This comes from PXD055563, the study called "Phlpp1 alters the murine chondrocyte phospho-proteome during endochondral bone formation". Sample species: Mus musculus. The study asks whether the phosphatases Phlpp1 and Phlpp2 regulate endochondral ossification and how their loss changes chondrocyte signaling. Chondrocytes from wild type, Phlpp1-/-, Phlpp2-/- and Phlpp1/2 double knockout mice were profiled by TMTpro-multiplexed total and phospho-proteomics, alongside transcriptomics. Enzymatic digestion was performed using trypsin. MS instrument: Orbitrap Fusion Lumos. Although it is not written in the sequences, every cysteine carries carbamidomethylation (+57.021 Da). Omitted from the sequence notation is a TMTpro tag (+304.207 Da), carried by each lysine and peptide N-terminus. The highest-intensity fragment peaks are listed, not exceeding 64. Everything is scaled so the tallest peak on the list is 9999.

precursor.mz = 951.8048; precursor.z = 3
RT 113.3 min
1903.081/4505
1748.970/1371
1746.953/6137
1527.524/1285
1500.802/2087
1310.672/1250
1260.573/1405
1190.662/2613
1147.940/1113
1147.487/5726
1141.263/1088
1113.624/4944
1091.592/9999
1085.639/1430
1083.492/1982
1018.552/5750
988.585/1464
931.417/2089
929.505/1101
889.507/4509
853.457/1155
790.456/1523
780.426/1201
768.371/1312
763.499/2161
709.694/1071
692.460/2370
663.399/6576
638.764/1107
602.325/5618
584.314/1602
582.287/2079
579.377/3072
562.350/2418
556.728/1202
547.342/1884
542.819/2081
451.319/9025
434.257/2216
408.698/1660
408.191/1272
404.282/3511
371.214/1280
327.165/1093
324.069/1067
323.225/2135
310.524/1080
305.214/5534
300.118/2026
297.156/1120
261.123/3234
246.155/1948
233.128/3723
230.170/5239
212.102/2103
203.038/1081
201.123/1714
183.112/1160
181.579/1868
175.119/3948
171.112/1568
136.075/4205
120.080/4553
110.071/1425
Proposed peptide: M(+15.99)SNYDTDLFM(+15.99)PYFEAIQK
Probability correct: 90%
Could also be: none found
Theoretical neutral mass: 2852.3898 Da
Intensity explained: 27%
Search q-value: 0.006
Stretches of unproven order: M1-D5, T6-D7, F9-E14
Assignments:
120.080  F immonium
136.075  Y immonium
305.214  intact tag
408.191  internal LFM(+15.99)
451.319  y1
562.350  y2-NH3
579.377  y2
692.460  y3
763.499  y4
931.417  b5
1083.492  b7-CH4SO
1147.487  b7
1260.573  b8